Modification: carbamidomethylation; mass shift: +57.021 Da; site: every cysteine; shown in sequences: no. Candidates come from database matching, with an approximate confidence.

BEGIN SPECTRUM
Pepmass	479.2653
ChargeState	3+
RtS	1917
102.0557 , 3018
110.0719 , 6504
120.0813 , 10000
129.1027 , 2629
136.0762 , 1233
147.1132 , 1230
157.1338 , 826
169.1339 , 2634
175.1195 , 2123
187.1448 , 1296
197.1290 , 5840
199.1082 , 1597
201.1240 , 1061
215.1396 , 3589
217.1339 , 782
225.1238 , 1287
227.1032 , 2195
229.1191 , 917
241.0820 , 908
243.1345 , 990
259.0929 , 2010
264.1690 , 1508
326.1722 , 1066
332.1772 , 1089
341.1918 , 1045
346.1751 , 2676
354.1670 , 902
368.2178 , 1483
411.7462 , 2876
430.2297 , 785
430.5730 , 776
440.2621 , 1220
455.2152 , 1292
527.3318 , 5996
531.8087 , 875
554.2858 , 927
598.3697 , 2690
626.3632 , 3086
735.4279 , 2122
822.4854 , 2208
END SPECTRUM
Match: FPEVEVHAPVGVR (prob. 0.90)
Modifications: none
Molecular formula: C66H102N18O18
Calculated mass: 1434.7619 Da
Error: +8.4 ppm
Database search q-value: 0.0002
Protein: Fatty acid synthase (FAS2, A0A7H1RHJ8)
Observed mass: 1434.774 Da
Order not shown by the fragments: F1-E3, V4-V6, P9-V12
Annotated peaks:
* 102.06 = Imm-E
* 110.07 = Imm-H
* 120.08 = Imm-F
* 169.13 = int. PV-28
* 175.12 = y1
* 197.13 = int. PV
* 199.11 = int. PE-28
* 201.12 = int. EV-28
* 217.13 = a2
* 227.10 = int. PE
* 229.12 = int. EV
* 264.17 = y5^2+
* 326.17 = int. PEV
* 346.18 = a3
* 368.22 = y7^2+
* 455.22 = int. PEVE
* 527.33 = y5
* 531.81 = y10^2+
* 554.29 = int. PEVEV
* 598.37 = y6
* 735.43 = y7

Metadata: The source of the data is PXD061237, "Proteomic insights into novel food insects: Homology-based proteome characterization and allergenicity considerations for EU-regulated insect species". Six edible insect species were profiled by nanoflow LC-MS/MS to build homology-based protein databases and detect allergens. The design compares species rather than treatments. Experimental condition: material: dried whole insect powder. Protease used: trypsin. The data come from Q Exactive HF.